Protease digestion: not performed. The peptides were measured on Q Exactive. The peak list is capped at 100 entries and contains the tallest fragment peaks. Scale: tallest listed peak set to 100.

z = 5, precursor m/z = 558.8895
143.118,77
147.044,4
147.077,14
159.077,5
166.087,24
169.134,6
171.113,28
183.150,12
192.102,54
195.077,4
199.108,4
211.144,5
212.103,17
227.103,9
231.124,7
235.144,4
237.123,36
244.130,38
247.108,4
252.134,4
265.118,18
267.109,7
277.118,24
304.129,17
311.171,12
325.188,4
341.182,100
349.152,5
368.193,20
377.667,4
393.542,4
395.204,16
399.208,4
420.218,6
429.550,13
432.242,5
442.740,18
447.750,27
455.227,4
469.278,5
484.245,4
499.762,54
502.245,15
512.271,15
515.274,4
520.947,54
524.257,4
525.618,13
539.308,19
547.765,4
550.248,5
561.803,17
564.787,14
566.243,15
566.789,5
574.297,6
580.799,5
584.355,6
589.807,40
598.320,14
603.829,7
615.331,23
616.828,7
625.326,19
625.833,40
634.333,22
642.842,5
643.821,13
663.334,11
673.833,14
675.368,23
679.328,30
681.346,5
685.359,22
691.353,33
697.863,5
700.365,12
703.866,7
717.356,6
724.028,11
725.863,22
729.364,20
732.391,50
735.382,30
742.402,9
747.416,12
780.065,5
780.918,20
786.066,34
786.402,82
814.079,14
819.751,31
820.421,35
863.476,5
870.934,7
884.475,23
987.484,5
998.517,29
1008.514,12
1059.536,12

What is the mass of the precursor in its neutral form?
First m/z − 1.00728, then × 5: 2789.411 Da.

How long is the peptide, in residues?
Residue count: 24.

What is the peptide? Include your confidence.
* AVYTGLNTRSQETYETLKHEKPPQ: confident, 99%

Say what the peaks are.
143.118 -> a2; 147.077 -> y1; 171.113 -> b2; 227.103 -> y2-NH3; 235.144 -> y4++; 244.130 -> y2; 341.182 -> y3; 368.193 -> y6++; 395.204 -> int. KHE; 432.242 -> y7++; 469.278 -> y4; 539.308 -> y9++; 598.320 -> y5; 603.829 -> y10++; 685.359 -> y11++; 691.353 -> y17+++; 729.364 -> y18+++; 735.382 -> y6; 786.066 -> y20+++; 786.402 -> y20+++ isotope; 819.751 -> y21+++; 820.421 -> b8; 863.476 -> y7

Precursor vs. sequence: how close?
Calculation gives m/z 558.8870, hence an error of +4.5 ppm.

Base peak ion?
The peak at m/z 341.182 comes from y3, that is, the last 3 residues (PPQ), charge 1+.

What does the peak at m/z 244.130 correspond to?
What appears at m/z 244.130 is y2, namely the last 2 residues (PQ), charge 1+.

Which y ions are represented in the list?
y1, y2, y3, y4, y5, y6, y7, y9, y10, y11, y17, y18, y20 and y21.